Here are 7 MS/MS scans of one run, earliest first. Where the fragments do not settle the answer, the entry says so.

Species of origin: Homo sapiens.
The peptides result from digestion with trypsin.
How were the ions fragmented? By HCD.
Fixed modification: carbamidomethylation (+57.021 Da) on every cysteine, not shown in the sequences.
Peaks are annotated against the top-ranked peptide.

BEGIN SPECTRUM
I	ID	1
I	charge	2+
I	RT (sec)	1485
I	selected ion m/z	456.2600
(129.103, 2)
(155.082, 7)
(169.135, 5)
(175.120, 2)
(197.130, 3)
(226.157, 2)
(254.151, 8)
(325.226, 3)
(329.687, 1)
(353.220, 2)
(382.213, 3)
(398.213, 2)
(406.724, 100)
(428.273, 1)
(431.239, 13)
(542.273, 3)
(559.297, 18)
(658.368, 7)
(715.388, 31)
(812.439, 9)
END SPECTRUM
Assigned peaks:
| m/z | ion |
|---|---|
| 175.12 | y1 |
| 431.24 | y4 |
| 559.30 | y5 |
| 658.37 | y6 |
| 329.69 | y6^2 |
| 715.39 | y7 |
| 812.44 | y8 |
| 406.72 | y8^2 |
| 197.13 | b2 |
| 254.15 | b3 |
| 353.22 | b4 |
| 542.27 | y5-17 |
| 398.21 | y8-17^2 |
| 169.14 | a2 |
| 226.16 | a3 |
| 325.23 | a4 |
| 155.08 | internal PG |
| 382.21 | internal PGVQ |
Suggested sequence: VPGVQGQAR, 0.99
Modified residues: none | Chemical formula: C38H66N14O12 | Observed mass: 910.505 Da

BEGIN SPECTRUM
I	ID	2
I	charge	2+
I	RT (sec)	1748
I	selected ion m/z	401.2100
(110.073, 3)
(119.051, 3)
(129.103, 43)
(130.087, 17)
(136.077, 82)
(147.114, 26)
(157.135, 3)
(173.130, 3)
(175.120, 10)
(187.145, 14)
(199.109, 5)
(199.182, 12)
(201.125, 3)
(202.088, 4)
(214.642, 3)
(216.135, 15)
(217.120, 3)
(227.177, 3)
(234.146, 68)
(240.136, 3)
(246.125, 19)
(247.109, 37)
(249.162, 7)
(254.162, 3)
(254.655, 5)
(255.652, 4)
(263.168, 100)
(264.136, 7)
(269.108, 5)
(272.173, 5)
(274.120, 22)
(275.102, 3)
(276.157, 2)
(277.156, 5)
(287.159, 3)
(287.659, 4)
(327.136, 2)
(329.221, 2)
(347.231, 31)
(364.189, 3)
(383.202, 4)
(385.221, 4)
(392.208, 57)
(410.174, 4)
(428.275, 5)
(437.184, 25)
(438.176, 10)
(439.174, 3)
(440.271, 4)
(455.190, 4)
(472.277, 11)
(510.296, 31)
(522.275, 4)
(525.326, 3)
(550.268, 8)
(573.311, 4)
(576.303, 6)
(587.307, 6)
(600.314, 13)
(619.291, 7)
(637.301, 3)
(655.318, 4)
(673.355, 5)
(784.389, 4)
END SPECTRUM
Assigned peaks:
| m/z | ion |
|---|---|
| 147.11 | y1 |
| 234.15 | y2 |
| 347.23 | y3 |
| 510.30 | y4 |
| 255.65 | y4^2 |
| 673.36 | y5 |
| 455.19 | b3 |
| 655.32 | b5 |
| 129.10 | y1-18 |
| 130.09 | y1-17 |
| 216.14 | y2-18 |
| 217.12 | y2-17 |
| 329.22 | y3-18 |
| 274.12 | b2-18 |
| 275.10 | b2-17 |
| 437.18 | b3-18 |
| 550.27 | b4-18 |
| 637.30 | b5-18 |
| 264.14 | a2 |
| 392.21 | prec-18^2 |
| 173.13 | internal LS-28 |
| 201.13 | internal LS |
| 249.16 | internal YL-28 |
| 277.16 | internal YL |
| 327.14 | internal YY |
| 364.19 | internal YLS |
| 136.08 | Y immonium |
Suggested sequence: QYYLSK, 0.90
Modified residues: none | Chemical formula: C38H56N8O11 | Observed mass: 800.405 Da

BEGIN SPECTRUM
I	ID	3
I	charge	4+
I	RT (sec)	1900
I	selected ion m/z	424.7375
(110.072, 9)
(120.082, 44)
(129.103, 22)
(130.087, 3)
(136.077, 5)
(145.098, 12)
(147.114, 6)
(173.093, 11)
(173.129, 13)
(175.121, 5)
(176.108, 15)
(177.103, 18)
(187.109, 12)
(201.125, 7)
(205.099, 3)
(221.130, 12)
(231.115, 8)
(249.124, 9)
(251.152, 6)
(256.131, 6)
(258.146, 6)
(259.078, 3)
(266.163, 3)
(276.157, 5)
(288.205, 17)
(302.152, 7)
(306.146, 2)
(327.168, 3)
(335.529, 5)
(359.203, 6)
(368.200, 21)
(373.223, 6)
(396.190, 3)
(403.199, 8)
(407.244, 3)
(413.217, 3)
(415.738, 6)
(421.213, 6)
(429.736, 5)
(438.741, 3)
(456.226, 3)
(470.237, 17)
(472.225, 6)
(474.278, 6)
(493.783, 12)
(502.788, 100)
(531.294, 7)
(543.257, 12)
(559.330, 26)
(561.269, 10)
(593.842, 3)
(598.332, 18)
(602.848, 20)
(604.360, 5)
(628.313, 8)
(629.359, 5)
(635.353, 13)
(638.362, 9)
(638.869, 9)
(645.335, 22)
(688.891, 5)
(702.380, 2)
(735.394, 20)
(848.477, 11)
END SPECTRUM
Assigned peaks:
| m/z | ion |
|---|---|
| 147.11 | y1 |
| 276.16 | y2 |
| 413.22 | y3 |
| 470.24 | y4 |
| 598.33 | y5 |
| 735.39 | y6 |
| 368.20 | y6^2 |
| 848.48 | y7 |
| 474.28 | y8^2 |
| 502.79 | y9^2 |
| 335.53 | y9^3 |
| 559.33 | y10^2 |
| 373.22 | y10^3 |
| 602.85 | y11^2 |
| 638.36 | y12^2 |
| 688.89 | y13^2 |
| 249.12 | b2 |
| 421.21 | b4 |
| 129.10 | y1-18 |
| 130.09 | y1-17 |
| 258.15 | y2-18 |
| 396.19 | y3-17 |
| 415.74 | y7-18^2 |
| 493.78 | y9-18^2 |
| 593.84 | y11-18^2 |
| 629.36 | y12-18^2 |
| 231.12 | b2-18 |
| 302.15 | b3-18 |
| 403.20 | b4-18 |
| 561.27 | b6-18 |
| 702.38 | b14-17^2 |
| 221.13 | a2 |
| 145.10 | internal TA-28 |
| 173.09 | internal TA |
| 173.13 | internal SL-28 |
| 201.13 | internal SL |
| 251.15 | internal IH |
| 266.16 | internal HK |
| 407.24 | internal GVIH |
| 110.07 | H immonium |
| 120.08 | F immonium |
| 638.87 | y12^2 iso1 |
Suggested sequence: FTATASLGVIHKGHEK, 0.99
Modified residues: none | Chemical formula: C76H122N22O22 | Observed mass: 1694.921 Da

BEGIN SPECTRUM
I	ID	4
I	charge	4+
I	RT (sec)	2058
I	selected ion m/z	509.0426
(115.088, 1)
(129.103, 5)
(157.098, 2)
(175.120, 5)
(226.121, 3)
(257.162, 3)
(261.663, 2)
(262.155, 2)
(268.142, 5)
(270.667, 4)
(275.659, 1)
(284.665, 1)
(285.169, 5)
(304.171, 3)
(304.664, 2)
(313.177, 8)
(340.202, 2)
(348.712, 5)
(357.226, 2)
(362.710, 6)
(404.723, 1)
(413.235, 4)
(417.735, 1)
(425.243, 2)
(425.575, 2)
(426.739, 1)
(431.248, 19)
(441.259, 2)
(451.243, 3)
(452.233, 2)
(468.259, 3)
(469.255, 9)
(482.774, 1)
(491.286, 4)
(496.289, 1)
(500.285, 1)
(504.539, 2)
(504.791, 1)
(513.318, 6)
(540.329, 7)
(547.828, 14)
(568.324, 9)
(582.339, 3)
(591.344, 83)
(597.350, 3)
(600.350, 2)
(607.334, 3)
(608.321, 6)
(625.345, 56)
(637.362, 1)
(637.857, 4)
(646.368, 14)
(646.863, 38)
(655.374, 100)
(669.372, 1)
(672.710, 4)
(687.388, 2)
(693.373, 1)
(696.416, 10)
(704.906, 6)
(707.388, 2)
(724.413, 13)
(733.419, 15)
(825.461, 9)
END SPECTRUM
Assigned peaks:
| m/z | ion |
|---|---|
| 175.12 | y1 |
| 513.32 | y4 |
| 257.16 | y4^2 |
| 600.35 | y5 |
| 825.46 | y7 |
| 413.24 | y7^2 |
| 491.29 | y8^2 |
| 547.83 | y9^2 |
| 591.34 | y10^2 |
| 655.37 | y11^2 |
| 704.91 | y12^2 |
| 733.42 | y13^2 |
| 285.17 | b2 |
| 469.26 | b4 |
| 568.32 | b5 |
| 284.67 | b5^2 |
| 625.35 | b6 |
| 313.18 | b6^2 |
| 724.41 | b7 |
| 362.71 | b7^2 |
| 426.74 | b8^2 |
| 496.29 | y4-17 |
| 582.34 | y5-18 |
| 404.72 | y7-17^2 |
| 482.77 | y8-17^2 |
| 646.37 | y11-18^2 |
| 646.86 | y11-17^2 |
| 268.14 | b2-17 |
| 451.24 | b4-18 |
| 275.66 | b5-18^2 |
| 607.33 | b6-18 |
| 608.32 | b6-17 |
| 304.17 | b6-18^2 |
| 304.66 | b6-17^2 |
| 707.39 | b7-17 |
| 417.74 | b8-18^2 |
| 441.26 | a4 |
| 540.33 | a5 |
| 597.35 | a6 |
| 696.42 | a7 |
| 504.54 | prec-18^4 |
| 129.10 | internal VG-28 |
| 157.10 | internal VG |
| 226.12 | internal PQ |
| 357.23 | internal SLR |
| 504.79 | prec-18^4 iso1 |
Suggested sequence: QRPSVGVQSLRPQSPQLR, 0.99
Modified residues: none | Chemical formula: C86H149N31O26 | Observed mass: 2032.141 Da

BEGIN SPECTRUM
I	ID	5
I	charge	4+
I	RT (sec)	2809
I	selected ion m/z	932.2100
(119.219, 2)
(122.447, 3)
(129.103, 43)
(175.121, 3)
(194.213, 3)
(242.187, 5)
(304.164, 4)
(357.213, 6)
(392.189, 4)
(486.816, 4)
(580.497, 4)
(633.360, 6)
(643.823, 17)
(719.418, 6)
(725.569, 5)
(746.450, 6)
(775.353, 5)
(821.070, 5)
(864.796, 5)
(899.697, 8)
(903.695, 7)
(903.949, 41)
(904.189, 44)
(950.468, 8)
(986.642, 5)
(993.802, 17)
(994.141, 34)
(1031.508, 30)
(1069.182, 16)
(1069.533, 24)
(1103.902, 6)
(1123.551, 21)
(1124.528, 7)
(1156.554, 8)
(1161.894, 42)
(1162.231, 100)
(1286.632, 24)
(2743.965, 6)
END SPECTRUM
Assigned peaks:
| m/z | ion |
|---|---|
| 175.12 | y1 |
| 304.16 | y2 |
| 1286.63 | y10 |
| 643.82 | y10^2 |
| 950.47 | y22^3 |
| 994.14 | y23^3 |
| 1069.53 | y25^3 |
| 1162.23 | y27^3 |
| 242.19 | b2 |
| 357.21 | b3 |
| 633.36 | b5 |
| 746.45 | b6 |
| 1156.55 | b18^2 |
Suggested sequence: IKDYLLMEEEFIRN[Deamidated]QEQMKPLEEKQEEER, 0.40; or IKDYLLMEEEFIRNQ[Deamidated]EQMKPLEEKQEEER, 0.25; or IKDYLLMEEEFIRNQEQ[Deamidated]MKPLEEKQEEER, 0.20
Observed mass: 3724.811 Da

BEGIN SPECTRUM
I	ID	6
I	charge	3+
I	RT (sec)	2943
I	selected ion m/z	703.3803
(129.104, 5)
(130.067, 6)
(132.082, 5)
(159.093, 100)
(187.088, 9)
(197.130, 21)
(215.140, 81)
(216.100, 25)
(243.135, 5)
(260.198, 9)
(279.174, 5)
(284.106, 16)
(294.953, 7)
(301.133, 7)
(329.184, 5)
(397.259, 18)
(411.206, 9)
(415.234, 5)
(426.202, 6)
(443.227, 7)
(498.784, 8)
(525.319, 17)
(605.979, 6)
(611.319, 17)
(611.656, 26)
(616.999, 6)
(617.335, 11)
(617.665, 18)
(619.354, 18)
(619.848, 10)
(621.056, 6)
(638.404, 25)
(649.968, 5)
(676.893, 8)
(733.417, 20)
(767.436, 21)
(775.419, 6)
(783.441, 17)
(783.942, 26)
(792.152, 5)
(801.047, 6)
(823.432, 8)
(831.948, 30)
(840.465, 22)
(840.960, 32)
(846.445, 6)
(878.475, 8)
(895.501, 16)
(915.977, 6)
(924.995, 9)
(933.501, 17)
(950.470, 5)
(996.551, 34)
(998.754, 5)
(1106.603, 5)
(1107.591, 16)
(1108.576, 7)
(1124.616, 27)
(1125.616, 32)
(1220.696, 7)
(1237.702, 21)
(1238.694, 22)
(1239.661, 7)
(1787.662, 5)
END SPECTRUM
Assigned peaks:
| m/z | ion |
|---|---|
| 260.20 | y2 |
| 397.26 | y3 |
| 525.32 | y4 |
| 638.40 | y5 |
| 895.50 | y7 |
| 996.55 | y8 |
| 498.78 | y8^2 |
| 1124.62 | y9 |
| 1237.70 | y10 |
| 619.35 | y10^2 |
| 783.44 | y13^2 |
| 840.47 | y14^2 |
| 933.50 | y15^2 |
| 243.14 | b2 |
| 129.10 | y1-18 |
| 878.48 | y7-17 |
| 1106.60 | y9-18 |
| 1107.59 | y9-17 |
| 831.95 | y14-17^2 |
| 925.00 | y15-17^2 |
| 411.21 | b3-18 |
| 915.98 | b15-18^2 |
| 215.14 | a2 |
| 216.10 | internal NT |
| 301.13 | internal WN |
| 329.18 | internal TNL |
| 443.23 | internal NTNL |
| 159.09 | W immonium |
| 783.94 | y13^2 iso1 |
| 840.96 | y14^2 iso1 |
| 1125.62 | y9 iso1 |
Suggested sequence: ELWNTNLLQTQELQHLK, 0.99
Modified residues: none | Chemical formula: C94H150N26O29 | Observed mass: 2107.119 Da

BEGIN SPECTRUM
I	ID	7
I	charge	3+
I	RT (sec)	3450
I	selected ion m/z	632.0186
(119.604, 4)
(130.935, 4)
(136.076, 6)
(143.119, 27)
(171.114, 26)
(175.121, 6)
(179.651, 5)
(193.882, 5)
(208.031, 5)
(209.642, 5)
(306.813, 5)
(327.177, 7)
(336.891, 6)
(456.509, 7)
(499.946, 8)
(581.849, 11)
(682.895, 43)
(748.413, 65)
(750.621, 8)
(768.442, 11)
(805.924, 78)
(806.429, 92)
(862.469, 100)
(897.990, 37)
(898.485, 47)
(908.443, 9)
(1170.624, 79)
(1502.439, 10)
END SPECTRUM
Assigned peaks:
| m/z | ion |
|---|---|
| 175.12 | y1 |
| 581.85 | y9^2 |
| 682.90 | y11^2 |
| 748.41 | y12^2 |
| 805.92 | y13^2 |
| 862.47 | y14^2 |
| 897.99 | y15^2 |
| 171.11 | b2 |
| 143.12 | a2 |
| 136.08 | Y immonium |
| 806.43 | y13^2 iso1 |
| 898.49 | y15^2 iso1 |
Suggested sequence: VALDMTTLTIMRYLPR, 0.90
Modified residues: none | Chemical formula: C84H144N22O23S2 | Observed mass: 1893.034 Da